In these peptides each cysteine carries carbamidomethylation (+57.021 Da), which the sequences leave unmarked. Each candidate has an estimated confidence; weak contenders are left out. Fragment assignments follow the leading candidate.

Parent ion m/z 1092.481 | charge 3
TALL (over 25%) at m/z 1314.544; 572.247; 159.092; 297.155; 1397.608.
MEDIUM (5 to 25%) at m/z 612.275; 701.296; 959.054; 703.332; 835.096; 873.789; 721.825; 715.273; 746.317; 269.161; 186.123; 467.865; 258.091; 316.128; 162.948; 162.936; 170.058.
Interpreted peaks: 269.161: y(2) | 572.247: y(5) | 701.296: y(6) | 1314.544: y(12) | 746.317: b(7) | 258.091: internal PC | 297.155: internal PAQ | 316.128: internal WE | 612.275: internal PAQWE | 159.092: imm W
Likeliest peptide: ICGTNAEVMPAQWEFQVGPCEGIEMGDHL, probability 0.60
Observed mass: 3274.421 Da

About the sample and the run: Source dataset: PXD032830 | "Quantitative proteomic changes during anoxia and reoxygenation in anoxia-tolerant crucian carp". Recorded for this sample: organism: Carassius carassius. Proteins were digested with trypsin. The peptides were measured on Q Exactive.